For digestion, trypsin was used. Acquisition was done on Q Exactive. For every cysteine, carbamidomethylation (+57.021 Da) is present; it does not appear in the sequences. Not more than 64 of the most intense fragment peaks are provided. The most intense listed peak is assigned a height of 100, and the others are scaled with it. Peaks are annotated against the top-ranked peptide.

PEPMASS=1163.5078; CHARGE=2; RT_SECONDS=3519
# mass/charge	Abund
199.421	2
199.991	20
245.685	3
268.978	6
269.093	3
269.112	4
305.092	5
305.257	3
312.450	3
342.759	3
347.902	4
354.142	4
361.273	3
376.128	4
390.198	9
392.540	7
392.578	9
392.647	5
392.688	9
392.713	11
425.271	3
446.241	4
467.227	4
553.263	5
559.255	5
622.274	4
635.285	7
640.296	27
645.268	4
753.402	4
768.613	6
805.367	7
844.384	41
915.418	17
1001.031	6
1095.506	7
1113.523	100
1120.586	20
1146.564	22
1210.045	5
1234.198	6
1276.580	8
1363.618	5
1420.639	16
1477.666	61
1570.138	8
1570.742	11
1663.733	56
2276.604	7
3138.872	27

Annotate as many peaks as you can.
390.198 -> y3 +NEK | 553.263 -> y4 +Y | 640.296 -> y5 +S | 844.384 -> y7 +GF | 915.418 -> y8 +A | 1113.523 -> y10 +PT | 1276.580 -> y11 +Y | 1363.618 -> y12 +S | 1420.639 -> y13 +G | 1477.666 -> y14 +G | 1663.733 -> y15 +W | 376.128 -> b4 | 622.274 -> y5-H2O | 1095.506 -> y10-H2O | 645.268 -> b7-H2O | 305.092 -> int. SGC

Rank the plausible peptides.
#1 ASGCSSIWGGSYPTAGFSYNEK: very high

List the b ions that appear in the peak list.
b4.

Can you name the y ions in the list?
y3, y4, y5, y7, y8, y10, y11, y12, y13, y14 and y15.

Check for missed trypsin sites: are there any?
No, none.

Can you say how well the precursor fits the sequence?
Theoretical m/z = 1163.5077, thus error = +0.1 ppm.